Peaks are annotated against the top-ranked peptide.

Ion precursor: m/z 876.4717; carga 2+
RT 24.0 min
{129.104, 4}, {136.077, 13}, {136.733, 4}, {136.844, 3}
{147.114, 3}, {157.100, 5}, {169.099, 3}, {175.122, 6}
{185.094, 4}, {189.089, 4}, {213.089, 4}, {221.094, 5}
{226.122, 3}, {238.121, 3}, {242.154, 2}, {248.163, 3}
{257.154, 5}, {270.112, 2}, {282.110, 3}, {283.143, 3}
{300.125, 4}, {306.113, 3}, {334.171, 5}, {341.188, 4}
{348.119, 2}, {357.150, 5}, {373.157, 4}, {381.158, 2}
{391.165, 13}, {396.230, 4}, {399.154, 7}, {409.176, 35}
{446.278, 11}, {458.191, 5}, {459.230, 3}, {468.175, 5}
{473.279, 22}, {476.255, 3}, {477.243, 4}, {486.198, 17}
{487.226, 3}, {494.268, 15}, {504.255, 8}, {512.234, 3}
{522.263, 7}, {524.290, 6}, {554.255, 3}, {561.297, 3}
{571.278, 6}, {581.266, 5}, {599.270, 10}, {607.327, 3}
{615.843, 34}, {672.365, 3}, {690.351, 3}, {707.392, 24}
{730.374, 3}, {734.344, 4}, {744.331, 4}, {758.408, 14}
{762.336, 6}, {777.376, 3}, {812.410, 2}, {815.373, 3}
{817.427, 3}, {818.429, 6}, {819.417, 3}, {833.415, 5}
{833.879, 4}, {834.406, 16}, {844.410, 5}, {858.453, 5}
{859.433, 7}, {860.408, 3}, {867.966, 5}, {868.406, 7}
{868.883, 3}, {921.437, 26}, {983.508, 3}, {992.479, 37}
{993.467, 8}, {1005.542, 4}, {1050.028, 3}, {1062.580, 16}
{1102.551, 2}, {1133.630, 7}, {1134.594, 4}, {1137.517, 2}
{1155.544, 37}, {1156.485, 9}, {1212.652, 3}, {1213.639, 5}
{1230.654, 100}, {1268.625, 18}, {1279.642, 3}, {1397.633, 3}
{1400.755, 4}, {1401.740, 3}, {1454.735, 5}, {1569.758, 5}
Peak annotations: 147.114 [y1], 248.163 [y2], 473.279 [y4], 707.392 [y6], 1005.542 [y9], 1062.580 [y10], 1133.630 [y11], 1230.654 [y12], 615.843 [y12²⁺], 672.365 [y13²⁺], 1400.755 [y14], 189.089 [b2], 409.176 [b4], 522.263 [b5], 690.351 [b7], 1279.642 [b13], 129.104 [y1-H2O], 817.427 [y7-H2O], 818.429 [y7-NH3], 494.268 [y9-H2O²⁺], 1212.652 [y12-H2O], 1213.639 [y12-NH3], 607.327 [y12-NH3²⁺], 391.165 [b4-H2O], 504.255 [b5-H2O], 867.966 [prec-NH3²⁺], 169.099 [int(PA)], 221.094 [int(YG)], 226.122 [int(QP)], 242.154 [int(IQ)], 283.143 [int(PAGG)], 396.230 [int(GIQP)], 524.290 [int(PAGGIQ)], 136.077 [Y immonium]
Candidate sequences: {"STYGLPAGGIQPHPQTK": "firm"}
Chemical formula: C78H122N22O24
Monoisotopic mass: 1750.9002 Da
Mass error: +16.3 ppm
Share of listed intensity explained: 47%
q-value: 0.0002
Peptide ends: one end was not made by the enzyme
Residues whose order the peaks leave open: S1-T2, G9-Q11, P12-H13, P14-Q15

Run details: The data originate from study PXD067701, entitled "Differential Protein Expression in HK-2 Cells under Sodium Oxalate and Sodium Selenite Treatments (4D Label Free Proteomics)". The sample was obtained from Homo sapiens. Conditions of this sample: strain: HK-2; material: cells. Proteolysis: trypsin. The measurements used Q Exactive as the mass spectrometer and HCD for fragmentation.